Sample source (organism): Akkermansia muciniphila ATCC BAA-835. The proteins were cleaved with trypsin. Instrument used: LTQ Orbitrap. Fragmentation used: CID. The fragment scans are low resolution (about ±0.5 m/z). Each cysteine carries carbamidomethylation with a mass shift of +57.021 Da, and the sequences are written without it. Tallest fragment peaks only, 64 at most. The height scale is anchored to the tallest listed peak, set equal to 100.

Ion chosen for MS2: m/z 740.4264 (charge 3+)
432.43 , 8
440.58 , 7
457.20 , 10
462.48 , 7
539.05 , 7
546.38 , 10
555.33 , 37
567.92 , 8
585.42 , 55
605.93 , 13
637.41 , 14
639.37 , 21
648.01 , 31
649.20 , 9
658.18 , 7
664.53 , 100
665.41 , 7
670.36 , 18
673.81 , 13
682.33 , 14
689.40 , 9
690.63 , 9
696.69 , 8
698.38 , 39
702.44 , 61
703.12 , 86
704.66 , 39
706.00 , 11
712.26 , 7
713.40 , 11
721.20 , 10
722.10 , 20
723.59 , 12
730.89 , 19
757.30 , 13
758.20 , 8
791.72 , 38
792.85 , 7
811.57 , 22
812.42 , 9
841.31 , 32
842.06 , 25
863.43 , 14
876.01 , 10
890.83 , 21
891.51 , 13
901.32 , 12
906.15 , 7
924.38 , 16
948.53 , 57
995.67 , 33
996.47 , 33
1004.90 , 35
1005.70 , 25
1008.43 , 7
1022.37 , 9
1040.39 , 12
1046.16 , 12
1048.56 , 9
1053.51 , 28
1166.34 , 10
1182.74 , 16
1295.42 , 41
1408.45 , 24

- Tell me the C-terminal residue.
  Lysine, written K.

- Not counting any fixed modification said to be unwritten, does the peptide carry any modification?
  No, none.

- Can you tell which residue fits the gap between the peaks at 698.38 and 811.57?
  The step is 113.19; leucine or isoleucine (L/I) has residue mass 113.08 and matches it.

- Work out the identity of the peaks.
  y5 (585.42), y6 (698.38), y7 (811.57), y8 (924.38), y14^2+ (791.72), y15^2+ (841.31), y16^2+ (890.83), y17^2+ (948.53), y18^2+ (1004.90), y19^3+ (703.12), b6 (637.41), b8^2+ (440.58), b9 (1008.43), b10^2+ (555.33), b11 (1166.34), b12 (1295.42), b12^2+ (648.01), b13^2+ (704.66), b8-NH3 (863.43), b10-H2O^2+ (546.38), b12-H2O^2+ (639.37), y12^2+ or y18^3+ (670.36), y9 or y19^2+ (1053.51), y7 iso1 (812.42)

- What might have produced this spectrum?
  IPLDVVNEQTGEIIIPANRK
Estimated confidence: 90%

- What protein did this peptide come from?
  DNA-directed RNA polymerase subunit beta (rpoB, B2UQY2), residues 935 to 954.

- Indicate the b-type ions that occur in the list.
  b6, b8, b9, b10, b11, b12 and b13.

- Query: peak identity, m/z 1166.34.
  m/z 1166.34 represents b11, namely the first 11 residues (IPLDVVNEQTG), charge 1+.

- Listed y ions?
  y5, y6, y7, y8, y14, y15, y16, y17, y18 and y19.